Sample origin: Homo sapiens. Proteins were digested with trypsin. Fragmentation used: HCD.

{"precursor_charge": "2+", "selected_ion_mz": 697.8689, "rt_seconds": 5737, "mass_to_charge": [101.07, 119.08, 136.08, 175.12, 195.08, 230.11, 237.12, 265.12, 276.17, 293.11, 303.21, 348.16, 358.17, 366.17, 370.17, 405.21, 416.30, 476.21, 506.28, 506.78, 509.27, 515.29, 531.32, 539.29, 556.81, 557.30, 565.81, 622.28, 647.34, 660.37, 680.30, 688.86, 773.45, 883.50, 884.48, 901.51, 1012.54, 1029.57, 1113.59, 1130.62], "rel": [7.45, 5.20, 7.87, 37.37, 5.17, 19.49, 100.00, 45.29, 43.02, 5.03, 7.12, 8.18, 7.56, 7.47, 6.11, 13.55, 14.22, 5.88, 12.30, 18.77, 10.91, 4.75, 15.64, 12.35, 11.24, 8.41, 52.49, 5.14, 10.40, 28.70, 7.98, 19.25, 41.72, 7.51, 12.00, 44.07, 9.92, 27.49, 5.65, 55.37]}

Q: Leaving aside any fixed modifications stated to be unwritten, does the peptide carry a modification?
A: No, there is none to report.

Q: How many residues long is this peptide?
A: 11 residues in total.

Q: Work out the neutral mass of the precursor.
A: 1393.723 Da = 2 × (m/z − 1.00728).

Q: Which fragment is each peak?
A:
  237.12 a_2
  1130.62 y_9
  565.81 y_9++
  265.12 b_2
  901.51 y_7
  773.45 y_6
  175.12 y_1
  660.37 y_5
  1029.57 y_8
  230.11 int(TQ)
  688.86 prec-H2O++
  506.78 y_8-NH3++
  531.32 y_4
  416.30 y_3
  506.28 y_8-H2O++
  884.48 y_7-NH3
  556.81 y_9-H2O++
  647.34 y_10++
  1012.54 y_8-NH3
  557.30 y_9-NH3++
  348.16 b_3-H2O
  136.08 imm Y
  358.17 int(TQQ)
  883.50 y_7-H2O
  366.17 b_3
  101.07 imm Q
  303.21 y_2
  476.21 b_4-H2O
  1113.59 y_9-NH3
  622.28 b_5
  515.29 y_8++

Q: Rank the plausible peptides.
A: TYTQQLEDLKR
Match probability: 99%
Other contenders: n/a

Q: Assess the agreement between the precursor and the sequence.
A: With a calculated m/z of 697.8673, the error comes to +2.2 ppm.

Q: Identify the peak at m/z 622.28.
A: The annotation at m/z 622.28 is b_5, which stands for the first 5 residues (TYTQQ), charge 1+.

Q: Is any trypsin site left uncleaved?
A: Missed cleavage count: 1; located after K10.

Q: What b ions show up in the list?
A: b2, b3 and b5.